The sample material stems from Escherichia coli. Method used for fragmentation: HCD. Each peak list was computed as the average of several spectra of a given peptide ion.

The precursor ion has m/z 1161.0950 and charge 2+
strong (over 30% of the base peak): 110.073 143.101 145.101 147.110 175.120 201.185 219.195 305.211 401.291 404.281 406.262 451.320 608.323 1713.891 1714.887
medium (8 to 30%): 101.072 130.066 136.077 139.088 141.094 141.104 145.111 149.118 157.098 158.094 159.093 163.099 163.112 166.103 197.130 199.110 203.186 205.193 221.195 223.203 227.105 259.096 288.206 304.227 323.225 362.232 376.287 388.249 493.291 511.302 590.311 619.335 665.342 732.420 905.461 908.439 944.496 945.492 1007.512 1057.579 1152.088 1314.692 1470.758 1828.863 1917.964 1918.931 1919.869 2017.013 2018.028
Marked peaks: {"175.120": "y1", "288.206": "y2", "401.291": "y3", "944.496": "y7", "1057.579": "y8", "1314.692": "y11", "1470.758": "y13", "1713.891": "y15", "1828.863": "y16", "406.262": "b1", "493.291": "b2", "608.323": "b3", "665.342": "b4", "908.439": "b6", "1007.512": "b7", "158.094": "y1-NH3", "590.311": "b3-H2O", "2017.013": "b16-NH3", "1152.088": "p-H2O++", "101.072": "immonium Q", "159.093": "immonium W", "305.211": "whole tag", "945.492": "y7 isotope", "1714.887": "y15 isotope", "2018.028": "b16-NH3 isotope"}
Rank 1: [iTRAQ8plex]-TSN[Deamidated]GWGVAGELNWQDLLR (near certain, 99%)
Mods: an iTRAQ 8-plex tag on the N-terminus and deamidation on N3
Elemental formula: C96[13C]7H157N28[15N]O32
Calculated monoisotopic mass: 2320.1755 Da
From protein: Glycerophosphodiester phosphodiesterase, cytoplasmic (ugpQ, P10908)
Taxon: Escherichia coli
Order not fixed by the main ion series: A8-E10, N12-D15